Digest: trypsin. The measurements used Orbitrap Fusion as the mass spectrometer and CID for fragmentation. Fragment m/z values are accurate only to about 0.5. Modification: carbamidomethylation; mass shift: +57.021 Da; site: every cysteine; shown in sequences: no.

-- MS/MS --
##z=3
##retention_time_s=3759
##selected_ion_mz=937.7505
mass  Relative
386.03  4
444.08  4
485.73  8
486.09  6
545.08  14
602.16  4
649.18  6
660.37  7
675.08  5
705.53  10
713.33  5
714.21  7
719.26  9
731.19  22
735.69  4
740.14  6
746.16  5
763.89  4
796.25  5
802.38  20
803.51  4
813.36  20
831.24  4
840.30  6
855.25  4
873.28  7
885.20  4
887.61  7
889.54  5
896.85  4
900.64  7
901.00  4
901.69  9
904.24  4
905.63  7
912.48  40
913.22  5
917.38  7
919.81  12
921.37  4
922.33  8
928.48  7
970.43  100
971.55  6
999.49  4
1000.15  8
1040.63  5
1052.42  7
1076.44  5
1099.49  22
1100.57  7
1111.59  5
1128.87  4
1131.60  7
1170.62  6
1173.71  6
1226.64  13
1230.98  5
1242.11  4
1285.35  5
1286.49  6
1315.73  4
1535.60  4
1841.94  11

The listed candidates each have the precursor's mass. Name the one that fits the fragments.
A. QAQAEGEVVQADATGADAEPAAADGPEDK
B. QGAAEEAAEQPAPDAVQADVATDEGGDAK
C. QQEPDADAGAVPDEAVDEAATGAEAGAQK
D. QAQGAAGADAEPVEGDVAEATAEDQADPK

Candidate A. Matched ions (b and y): 19 for A, 2 for B, 4 for C and 6 for D.

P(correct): 98%
Fragment matches: 545.08 [y5], 660.37 [y6], 731.19 [y7], 802.38 [y8], 873.28 [y9], 970.43 [y10], 485.73 [y10^2+], 1099.49 [y11], 1170.62 [y12], 1000.15 [y21^2+], 813.36 [b8], 912.48 [b9], 1111.59 [b11], 1226.64 [b12], 763.89 [b16^2+], 1841.94 [b19], 921.37 [b19^2+], 1076.44 [b23^2+], 713.33 [y7-18], 719.26 [b15-18^2+], 803.51 [y8 13C], 971.55 [y10 13C], 1100.57 [y11 13C]